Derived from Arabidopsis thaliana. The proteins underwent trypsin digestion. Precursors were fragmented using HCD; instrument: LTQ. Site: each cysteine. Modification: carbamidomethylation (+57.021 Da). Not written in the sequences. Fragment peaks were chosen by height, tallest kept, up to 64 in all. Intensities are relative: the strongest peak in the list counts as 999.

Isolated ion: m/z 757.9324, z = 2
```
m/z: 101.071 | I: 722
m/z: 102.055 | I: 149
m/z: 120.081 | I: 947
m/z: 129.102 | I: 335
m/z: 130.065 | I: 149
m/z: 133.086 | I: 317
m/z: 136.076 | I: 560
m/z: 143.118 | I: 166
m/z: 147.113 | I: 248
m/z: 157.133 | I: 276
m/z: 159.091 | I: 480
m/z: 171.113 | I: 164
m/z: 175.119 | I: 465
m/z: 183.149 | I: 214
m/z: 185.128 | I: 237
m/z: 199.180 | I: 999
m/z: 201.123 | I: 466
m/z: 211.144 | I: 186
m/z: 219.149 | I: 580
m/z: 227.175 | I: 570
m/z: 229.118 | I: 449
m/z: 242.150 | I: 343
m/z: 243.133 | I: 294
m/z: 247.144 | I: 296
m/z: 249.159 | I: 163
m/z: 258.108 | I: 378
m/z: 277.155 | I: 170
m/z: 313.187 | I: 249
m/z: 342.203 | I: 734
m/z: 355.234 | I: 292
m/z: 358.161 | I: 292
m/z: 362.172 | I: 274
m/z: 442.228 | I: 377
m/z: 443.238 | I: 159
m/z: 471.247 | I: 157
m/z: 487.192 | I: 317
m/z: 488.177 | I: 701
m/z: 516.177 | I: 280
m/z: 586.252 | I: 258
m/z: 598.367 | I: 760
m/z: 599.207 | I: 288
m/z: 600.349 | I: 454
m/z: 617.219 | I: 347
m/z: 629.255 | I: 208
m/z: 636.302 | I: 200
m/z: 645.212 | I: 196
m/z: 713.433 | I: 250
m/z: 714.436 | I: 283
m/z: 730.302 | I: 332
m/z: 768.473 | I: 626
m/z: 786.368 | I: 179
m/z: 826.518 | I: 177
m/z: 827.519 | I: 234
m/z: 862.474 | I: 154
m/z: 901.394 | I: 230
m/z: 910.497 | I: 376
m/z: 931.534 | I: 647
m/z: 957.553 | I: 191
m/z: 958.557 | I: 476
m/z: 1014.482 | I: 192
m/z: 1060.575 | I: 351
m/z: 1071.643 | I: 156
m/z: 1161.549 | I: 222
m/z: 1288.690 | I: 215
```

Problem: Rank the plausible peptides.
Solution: LLDLEYGLPVQVR - 99%

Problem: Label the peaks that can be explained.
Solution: {"immonium Q": 101.071, "immonium E": 102.055, "immonium Y": 136.076, "y1": 175.119, "a2": 199.180, "b2": 227.175, "b3": 342.203, "internal-DLE": 358.161, "internal-LDLE": 471.247, "y5": 598.367, "y7": 768.473, "y8": 931.534, "y9": 1060.575, "y11": 1288.690}

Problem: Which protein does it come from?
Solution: Zinc finger CCCH domain-containing protein 4 (At1g07360, Q9LNV5), residues 84 to 96; number of other genes with the same peptide: 4.